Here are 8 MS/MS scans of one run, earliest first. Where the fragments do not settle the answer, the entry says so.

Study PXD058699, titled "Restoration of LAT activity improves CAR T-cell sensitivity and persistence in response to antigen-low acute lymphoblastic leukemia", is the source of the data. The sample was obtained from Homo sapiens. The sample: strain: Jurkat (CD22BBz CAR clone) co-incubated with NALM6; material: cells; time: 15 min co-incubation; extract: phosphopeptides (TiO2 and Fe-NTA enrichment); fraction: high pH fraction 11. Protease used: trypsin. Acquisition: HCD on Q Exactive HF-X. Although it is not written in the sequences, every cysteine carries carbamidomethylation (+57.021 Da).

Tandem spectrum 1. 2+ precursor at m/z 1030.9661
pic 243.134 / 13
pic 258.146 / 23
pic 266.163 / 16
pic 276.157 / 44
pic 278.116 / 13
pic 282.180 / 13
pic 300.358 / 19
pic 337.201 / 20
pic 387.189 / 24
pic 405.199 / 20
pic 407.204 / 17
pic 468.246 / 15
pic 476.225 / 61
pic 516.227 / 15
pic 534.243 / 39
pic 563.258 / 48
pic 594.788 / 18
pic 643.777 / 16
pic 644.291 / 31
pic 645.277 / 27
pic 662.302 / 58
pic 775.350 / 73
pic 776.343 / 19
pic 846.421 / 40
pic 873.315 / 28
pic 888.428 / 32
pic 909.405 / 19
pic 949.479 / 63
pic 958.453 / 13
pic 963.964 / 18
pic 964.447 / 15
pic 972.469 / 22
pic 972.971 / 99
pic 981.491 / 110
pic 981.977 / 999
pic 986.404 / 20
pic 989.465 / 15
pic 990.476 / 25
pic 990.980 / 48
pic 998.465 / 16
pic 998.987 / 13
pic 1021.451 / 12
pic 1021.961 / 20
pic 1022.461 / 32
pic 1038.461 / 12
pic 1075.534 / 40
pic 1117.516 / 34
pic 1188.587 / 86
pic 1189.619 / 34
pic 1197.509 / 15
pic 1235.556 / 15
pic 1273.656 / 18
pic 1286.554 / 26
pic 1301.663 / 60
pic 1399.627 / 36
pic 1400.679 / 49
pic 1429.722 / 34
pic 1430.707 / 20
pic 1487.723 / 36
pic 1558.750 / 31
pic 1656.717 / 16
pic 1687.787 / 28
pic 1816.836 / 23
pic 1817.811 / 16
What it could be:
  RSYS(ph)SPDITQAIQEEEK, probability 85%
  RSYSS(ph)PDITQAIQEEEK, probability 15%
Fragment matches for the leading candidate: 276.157 y2 +EK, 405.199 y3 +E, 534.243 y4 +E, 662.302 y5 +Q, 846.421 y7 +AI, 1075.534 y9 +TQ, 1400.679 y12 +PDI, 1487.723 y13 +S, 1817.811 y15 +YS(ph), 909.405 y15++, 407.204 b3 +RSY, 873.315 b7, 986.404 b8 +I, 1286.554 b11 +TQA, 643.777 b11++, 1399.627 b12 +I, 1656.717 b14 +QE, 258.146 y2-H2O, 387.189 y3-H2O, 516.227 y4-H2O, 644.291 y5-H2O, 645.277 y5-NH3, 476.225 b4-H3PO4, 563.258 b5-H3PO4, 775.350 b7-H3PO4, 888.428 b8-H3PO4, 989.465 b9-H3PO4, 1117.516 b10-H3PO4, 1197.509 b10-H2O, 1188.587 b11-H3PO4, 594.788 b11-H3PO4++, 1301.663 b12-H3PO4, 1429.722 b13-H3PO4, 1558.750 b14-H3PO4, 1687.787 b15-H3PO4, 1816.836 b16-H3PO4, 981.977 precursor-H3PO4++, 1021.961 precursor-H2O++, 1022.461 precursor-NH3++

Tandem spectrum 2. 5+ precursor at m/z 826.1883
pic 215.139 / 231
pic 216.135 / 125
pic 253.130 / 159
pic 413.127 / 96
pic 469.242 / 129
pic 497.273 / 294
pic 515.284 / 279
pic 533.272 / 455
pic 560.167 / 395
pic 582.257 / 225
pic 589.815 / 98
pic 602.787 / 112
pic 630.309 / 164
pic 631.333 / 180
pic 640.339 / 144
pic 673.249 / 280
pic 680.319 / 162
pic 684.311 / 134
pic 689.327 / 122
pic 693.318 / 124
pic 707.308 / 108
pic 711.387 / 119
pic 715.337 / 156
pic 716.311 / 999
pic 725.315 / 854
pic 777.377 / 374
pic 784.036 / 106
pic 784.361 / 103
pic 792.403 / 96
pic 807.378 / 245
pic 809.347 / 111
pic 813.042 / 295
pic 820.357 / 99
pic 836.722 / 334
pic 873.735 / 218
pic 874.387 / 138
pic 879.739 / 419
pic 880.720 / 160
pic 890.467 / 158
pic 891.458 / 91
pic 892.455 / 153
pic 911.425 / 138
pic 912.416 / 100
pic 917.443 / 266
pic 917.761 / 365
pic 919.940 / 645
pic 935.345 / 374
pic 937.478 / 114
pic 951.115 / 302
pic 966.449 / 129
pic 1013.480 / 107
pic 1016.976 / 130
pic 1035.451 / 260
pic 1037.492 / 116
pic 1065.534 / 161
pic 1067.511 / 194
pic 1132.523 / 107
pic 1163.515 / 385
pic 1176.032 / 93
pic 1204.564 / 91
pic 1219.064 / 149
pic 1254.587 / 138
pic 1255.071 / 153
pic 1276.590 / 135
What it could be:
  VERLS(ph)SGPEQITLEASSTEGHPGAPSPQHTDQTEAFQK, probability 50%
  VERLSS(ph)GPEQITLEASSTEGHPGAPSPQHTDQTEAFQK, probability 40%
Fragment matches for the leading candidate: 966.449 y8, 1067.511 y9 +T, 1204.564 y10 +H, 602.787 y10++, 715.337 y12++ +PQ, 807.378 y14++ +PS, 919.940 y17++ +PGA, 1016.976 y19++ +GH, 784.036 y22+++ +STE, 1219.064 y23++ +S, 813.042 y23+++, 1254.587 y24++ +A, 836.722 y24+++, 879.739 y25+++ +E, 917.443 y26+++ +L, 951.115 y27+++ +T, 809.347 b7, 1035.451 b9 +PE, 1163.515 b10 +Q, 582.257 b10++, 1276.590 b11 +I, 689.327 b12++ +T, 911.425 y17-NH3++, 711.387 b7-H3PO4, 937.478 b9-H3PO4, 469.242 b9-H3PO4++, 1065.534 b10-H3PO4, 533.272 b10-H3PO4++, 589.815 b11-H3PO4++, 640.339 b12-H3PO4++, 680.319 b12-H2O++, 215.139 int. IT

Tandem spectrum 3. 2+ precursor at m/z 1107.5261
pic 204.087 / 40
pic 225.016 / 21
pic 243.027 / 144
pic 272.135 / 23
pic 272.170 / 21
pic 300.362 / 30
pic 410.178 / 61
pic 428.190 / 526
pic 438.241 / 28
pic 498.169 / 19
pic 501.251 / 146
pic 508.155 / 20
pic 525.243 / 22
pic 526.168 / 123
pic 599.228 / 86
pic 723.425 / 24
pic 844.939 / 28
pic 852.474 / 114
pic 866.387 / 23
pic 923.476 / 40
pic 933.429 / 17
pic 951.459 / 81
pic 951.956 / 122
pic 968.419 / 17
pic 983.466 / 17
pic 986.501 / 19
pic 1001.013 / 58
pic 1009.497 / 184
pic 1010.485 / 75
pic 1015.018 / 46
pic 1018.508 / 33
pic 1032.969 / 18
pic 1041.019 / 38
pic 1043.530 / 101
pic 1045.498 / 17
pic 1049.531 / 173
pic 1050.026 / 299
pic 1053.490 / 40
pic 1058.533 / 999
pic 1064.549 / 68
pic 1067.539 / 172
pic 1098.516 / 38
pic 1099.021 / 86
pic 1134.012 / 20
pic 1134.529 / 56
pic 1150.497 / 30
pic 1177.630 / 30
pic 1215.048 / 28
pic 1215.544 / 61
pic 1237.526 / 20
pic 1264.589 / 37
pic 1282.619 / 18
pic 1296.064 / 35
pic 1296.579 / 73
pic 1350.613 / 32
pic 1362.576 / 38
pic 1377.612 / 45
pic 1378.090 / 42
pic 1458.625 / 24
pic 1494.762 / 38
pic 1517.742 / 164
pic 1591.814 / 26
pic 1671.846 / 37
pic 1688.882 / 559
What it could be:
  DRSS(ph)PPPGYIPDELHQVAR, probability 98%
Fragment matches: 723.425 y6, 852.474 y7 +E, 1064.549 y9 +PD, 1177.630 y10 +I, 1494.762 y13 +PGY, 1591.814 y14 +P, 1688.882 y15 +P, 844.939 y15++, 1050.026 y18++ +RSS(ph), 272.135 b2 +DR, 526.168 b4 +SS(ph), 1150.497 b10, 1362.576 b12 +PD, 1671.846 y15-NH3, 1001.013 y18-H3PO4++, 1041.019 y18-H2O++, 428.190 b4-H3PO4, 508.155 b4-H2O, 525.243 b5-H3PO4, 1264.589 b12-H3PO4, 498.169 a4, 1058.533 precursor-H3PO4++, 1098.516 precursor-H2O++, 1099.021 precursor-NH3++

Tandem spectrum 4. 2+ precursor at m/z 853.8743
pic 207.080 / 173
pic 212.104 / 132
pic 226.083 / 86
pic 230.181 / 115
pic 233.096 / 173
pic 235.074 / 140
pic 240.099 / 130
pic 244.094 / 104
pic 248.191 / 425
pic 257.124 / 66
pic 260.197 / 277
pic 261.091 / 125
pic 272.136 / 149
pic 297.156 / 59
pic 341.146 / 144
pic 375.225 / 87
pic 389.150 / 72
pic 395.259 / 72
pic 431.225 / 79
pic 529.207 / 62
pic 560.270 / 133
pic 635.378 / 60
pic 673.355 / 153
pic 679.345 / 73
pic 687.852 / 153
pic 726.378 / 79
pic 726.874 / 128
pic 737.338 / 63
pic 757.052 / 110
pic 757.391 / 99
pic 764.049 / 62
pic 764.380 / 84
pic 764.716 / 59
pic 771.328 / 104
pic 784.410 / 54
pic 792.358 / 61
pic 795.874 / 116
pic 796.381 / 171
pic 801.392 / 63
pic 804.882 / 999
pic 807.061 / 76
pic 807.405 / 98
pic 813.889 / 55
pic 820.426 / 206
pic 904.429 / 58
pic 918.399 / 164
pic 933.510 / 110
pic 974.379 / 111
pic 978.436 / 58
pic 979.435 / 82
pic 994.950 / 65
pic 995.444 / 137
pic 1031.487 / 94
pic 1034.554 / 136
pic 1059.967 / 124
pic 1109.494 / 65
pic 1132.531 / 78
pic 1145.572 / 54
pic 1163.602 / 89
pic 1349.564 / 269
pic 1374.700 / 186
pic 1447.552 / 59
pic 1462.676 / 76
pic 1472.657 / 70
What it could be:
  M(ox)SPNETLFLES(ph)TNK, probability 65%
  M(ox)SPNETLFLEST(ph)NK, probability 30%
Fragment matches for the leading candidate: 529.207 y4, 771.328 y6 +LE, 918.399 y7 +F, 1031.487 y8 +L, 1132.531 y9 +T, 1472.657 y12 +PNE, 235.074 b2 +M(ox)S, 431.225 y4-H3PO4, 560.270 y5-H3PO4, 673.355 y6-H3PO4, 820.426 y7-H3PO4, 933.510 y8-H3PO4, 1034.554 y9-H3PO4, 1163.602 y10-H3PO4, 1374.700 y12-H3PO4, 687.852 y12-H3PO4++, 1462.676 b13-H3PO4, 207.080 a2, 804.882 precursor-H3PO4++, 212.104 int. PN, 226.083 int. NE-H2O, 244.094 int. NE, 341.146 int. PNE

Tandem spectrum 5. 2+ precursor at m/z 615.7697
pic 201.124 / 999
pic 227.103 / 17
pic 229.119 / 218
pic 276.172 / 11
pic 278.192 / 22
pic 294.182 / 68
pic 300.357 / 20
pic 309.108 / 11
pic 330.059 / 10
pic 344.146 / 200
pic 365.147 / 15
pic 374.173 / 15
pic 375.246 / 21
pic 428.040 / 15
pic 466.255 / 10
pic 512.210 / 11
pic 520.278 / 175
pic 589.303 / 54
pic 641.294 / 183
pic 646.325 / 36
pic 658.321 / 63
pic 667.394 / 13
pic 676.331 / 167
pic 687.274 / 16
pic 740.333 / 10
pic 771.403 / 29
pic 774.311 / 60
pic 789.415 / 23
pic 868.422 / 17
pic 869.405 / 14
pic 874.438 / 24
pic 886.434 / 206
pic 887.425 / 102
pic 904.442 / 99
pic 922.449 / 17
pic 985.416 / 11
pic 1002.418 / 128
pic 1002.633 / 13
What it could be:
  DIDISS(ph)PEFK, probability 99%
Fragment matches: 294.182 y2 +FK, 520.278 y4 +PE, 687.274 y5 +S(ph), 774.311 y6 +S, 1002.418 y8 +DI, 229.119 b2 +DI, 344.146 b3 +D, 276.172 y2-H2O, 589.303 y5-H3PO4, 676.331 y6-H3PO4, 789.415 y7-H3PO4, 904.442 y8-H3PO4, 201.124 a2, 227.103 int. PE, 374.173 int. PEF

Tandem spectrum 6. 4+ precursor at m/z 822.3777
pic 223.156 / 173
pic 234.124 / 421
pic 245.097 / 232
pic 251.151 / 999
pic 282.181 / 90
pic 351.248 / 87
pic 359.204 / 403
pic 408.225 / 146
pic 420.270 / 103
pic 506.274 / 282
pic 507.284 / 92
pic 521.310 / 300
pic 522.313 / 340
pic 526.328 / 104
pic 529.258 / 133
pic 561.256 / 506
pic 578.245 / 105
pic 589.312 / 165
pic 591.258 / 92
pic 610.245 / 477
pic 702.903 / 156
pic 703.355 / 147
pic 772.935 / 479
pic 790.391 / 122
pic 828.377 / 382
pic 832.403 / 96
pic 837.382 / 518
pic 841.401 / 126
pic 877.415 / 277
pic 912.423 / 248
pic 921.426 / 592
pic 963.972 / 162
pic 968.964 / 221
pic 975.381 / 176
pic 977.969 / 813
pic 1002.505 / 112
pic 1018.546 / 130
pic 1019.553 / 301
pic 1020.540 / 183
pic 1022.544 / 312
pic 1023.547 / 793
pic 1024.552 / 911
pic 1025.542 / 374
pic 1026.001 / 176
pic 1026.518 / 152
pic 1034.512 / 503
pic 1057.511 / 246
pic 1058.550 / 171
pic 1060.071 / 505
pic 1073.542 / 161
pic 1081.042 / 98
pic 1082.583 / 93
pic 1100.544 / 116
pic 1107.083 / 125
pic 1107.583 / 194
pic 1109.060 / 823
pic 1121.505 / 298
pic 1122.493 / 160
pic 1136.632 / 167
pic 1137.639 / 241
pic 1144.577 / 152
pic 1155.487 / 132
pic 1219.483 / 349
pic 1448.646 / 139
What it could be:
  ENDEDDVHQRPLPQPALLPM(ox)SSNT(ph)FPSR, probability 85%
Fragment matches: 359.204 y3 +PSR, 506.274 y4 +F, 1219.483 y10, 610.245 y10++, 1448.646 b12, 837.382 b14++ +PQ, 921.426 b16++ +PA, 977.969 b17++ +L, 1034.512 b18++ +L, 589.312 y5-H3PO4, 703.355 y6-H3PO4, 790.391 y7-H3PO4, 877.415 y8-H3PO4, 1121.505 y10-H3PO4, 1155.487 y10-CH4SO, 561.256 y10-H3PO4++, 578.245 y10-CH4SO++, 828.377 b14-H2O++, 912.423 b16-H2O++, 968.964 b17-H2O++, 1026.001 b18-NH3++, 282.181 int. PAL

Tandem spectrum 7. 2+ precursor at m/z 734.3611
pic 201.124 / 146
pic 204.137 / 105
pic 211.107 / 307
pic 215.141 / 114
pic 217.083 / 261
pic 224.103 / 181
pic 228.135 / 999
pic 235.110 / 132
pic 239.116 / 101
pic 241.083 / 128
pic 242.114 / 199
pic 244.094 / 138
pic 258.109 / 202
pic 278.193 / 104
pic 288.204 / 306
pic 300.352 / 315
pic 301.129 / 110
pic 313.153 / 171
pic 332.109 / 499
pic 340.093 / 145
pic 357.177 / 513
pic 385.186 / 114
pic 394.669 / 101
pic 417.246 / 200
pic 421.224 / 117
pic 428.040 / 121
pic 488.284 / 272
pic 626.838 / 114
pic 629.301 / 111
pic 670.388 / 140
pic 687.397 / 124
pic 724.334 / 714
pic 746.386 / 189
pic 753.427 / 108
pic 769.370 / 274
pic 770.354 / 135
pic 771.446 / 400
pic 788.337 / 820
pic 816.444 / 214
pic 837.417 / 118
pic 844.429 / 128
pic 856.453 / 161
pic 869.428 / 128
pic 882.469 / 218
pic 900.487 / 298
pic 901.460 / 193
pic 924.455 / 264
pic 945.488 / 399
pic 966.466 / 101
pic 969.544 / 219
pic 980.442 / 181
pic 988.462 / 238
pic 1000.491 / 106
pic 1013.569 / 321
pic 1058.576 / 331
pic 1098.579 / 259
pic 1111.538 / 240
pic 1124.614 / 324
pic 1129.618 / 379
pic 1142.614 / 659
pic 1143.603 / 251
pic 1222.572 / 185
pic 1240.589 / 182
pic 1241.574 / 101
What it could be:
  VQELETS(ph)LAELR, probability 85%
  VQELET(ph)SLAELR, probability 10%
Fragment matches for the leading candidate: 288.204 y2 +LR, 417.246 y3 +E, 488.284 y4 +A, 1111.538 y9, 1240.589 y10 +E, 228.135 b2 +VQ, 357.177 b3 +E, 980.442 b8, 670.388 y6-H3PO4, 771.446 y7-H3PO4, 900.487 y8-H3PO4, 1013.569 y9-H3PO4, 1142.614 y10-H3PO4, 1222.572 y10-H2O, 211.107 b2-NH3, 769.370 b7-H3PO4, 882.469 b8-H3PO4

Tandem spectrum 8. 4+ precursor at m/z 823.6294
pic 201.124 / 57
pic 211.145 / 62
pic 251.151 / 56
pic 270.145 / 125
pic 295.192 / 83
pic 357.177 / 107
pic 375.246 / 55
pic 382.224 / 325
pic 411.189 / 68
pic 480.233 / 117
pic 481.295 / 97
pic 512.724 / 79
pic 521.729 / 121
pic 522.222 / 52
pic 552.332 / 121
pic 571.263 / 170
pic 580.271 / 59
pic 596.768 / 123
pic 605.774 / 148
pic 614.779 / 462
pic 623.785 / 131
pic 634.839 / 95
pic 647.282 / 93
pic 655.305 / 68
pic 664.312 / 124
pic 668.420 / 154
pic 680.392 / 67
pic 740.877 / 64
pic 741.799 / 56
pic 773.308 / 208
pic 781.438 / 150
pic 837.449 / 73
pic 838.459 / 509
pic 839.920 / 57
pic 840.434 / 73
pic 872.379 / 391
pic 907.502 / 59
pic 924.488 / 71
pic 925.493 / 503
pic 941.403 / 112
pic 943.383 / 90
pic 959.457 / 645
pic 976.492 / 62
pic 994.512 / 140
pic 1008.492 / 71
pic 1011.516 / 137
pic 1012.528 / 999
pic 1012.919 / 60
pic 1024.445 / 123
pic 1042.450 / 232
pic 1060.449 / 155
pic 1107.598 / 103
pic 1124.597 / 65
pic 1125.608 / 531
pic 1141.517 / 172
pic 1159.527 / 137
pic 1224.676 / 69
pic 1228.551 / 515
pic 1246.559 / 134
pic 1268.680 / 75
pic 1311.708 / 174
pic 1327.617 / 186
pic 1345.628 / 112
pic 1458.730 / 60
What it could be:
  T(ph)PSTPQSQHFYQMPTPDPLVPSKPMEDR, probability 30%
  TPSTPQSQHFY(ph)QMPTPDPLVPSKPMEDR, probability 10%
  TPST(ph)PQSQHFYQMPTPDPLVPSKPMEDR, probability 10%
Fragment matches for the leading candidate: 647.282 y5, 959.457 y8 +PSK, 480.233 y8++, 1268.680 y11 +PLV, 634.839 y11++, 740.877 y13++ +PD, 839.920 y15++ +PT, 741.799 b12++
Probably co-isolated: YEHDDIVSTVSVLSSGTQAVSGSK/3 at m/z 822.74, with 773.308 b6, 872.379 b7, 1008.492 y11, 1060.449 b9, 1159.527 b10, 1246.559 b11, 1345.628 b12